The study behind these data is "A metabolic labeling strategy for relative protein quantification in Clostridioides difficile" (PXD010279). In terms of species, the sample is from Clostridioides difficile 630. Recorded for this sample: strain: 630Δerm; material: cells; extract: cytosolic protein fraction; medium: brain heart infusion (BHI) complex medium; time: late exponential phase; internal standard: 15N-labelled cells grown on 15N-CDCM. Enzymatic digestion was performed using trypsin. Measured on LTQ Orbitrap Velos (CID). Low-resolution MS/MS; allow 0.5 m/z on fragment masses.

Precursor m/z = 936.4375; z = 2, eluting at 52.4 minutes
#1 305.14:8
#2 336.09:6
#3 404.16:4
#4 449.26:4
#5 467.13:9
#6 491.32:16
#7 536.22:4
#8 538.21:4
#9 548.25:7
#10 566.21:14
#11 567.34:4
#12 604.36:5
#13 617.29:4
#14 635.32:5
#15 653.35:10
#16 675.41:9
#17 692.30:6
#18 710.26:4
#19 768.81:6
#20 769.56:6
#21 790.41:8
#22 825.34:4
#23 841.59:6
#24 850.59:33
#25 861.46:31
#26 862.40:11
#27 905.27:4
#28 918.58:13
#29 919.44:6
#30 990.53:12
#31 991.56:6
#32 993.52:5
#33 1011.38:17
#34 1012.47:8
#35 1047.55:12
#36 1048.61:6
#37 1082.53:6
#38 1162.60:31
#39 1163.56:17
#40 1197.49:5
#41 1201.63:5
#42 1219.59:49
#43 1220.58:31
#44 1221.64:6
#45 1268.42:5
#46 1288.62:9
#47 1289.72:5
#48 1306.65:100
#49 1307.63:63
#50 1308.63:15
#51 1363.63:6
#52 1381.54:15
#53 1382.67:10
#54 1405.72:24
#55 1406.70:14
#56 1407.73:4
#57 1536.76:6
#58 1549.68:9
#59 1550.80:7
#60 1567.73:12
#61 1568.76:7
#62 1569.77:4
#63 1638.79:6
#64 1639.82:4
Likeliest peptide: TAYMVSGN[Deamidated]GEADALSVASK (almost certain)
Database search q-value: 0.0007
Source protein: Cell wall protein cwp22 (cwp22, Q183E7)
Residues: 469-487
Labelled peaks:
m/z 305.14: y3
m/z 336.09: b3
m/z 404.16: y4
m/z 449.26: b4-H2O
m/z 467.13: b4
m/z 491.32: y5
m/z 538.21: a5
m/z 548.25: b5-H2O
m/z 566.21: b5
m/z 567.34: b5 iso1
m/z 604.36: y6
m/z 635.32: b6-H2O
m/z 653.35: b6
m/z 675.41: y7
m/z 692.30: b7-H2O
m/z 710.26: b7
m/z 768.81: y16++
m/z 790.41: y8
m/z 825.34: b8
m/z 850.59: y17++
m/z 861.46: y9
m/z 862.40: y9 iso1
m/z 990.53: y10
m/z 991.56: y10 iso1
m/z 993.52: b10-H2O
m/z 1011.38: b10
m/z 1012.47: b10 iso1
m/z 1047.55: y11
m/z 1048.61: y11 iso1
m/z 1082.53: b11
m/z 1162.60: y12
m/z 1163.56: y12 iso1
m/z 1197.49: b12
m/z 1201.63: y13-H2O
m/z 1219.59: y13
m/z 1220.58: y13 iso1
m/z 1268.42: b13
m/z 1288.62: y14-H2O
m/z 1289.72: y14-H2O iso1
m/z 1306.65: y14
m/z 1307.63: y14 iso1
m/z 1363.63: b14-H2O
m/z 1381.54: b14
m/z 1382.67: b14 iso1
m/z 1405.72: y15
m/z 1406.70: y15 iso1
m/z 1536.76: y16
m/z 1549.68: b16-H2O
m/z 1567.73: b16
m/z 1568.76: b16 iso1
m/z 1638.79: b17
m/z 1639.82: b17 iso1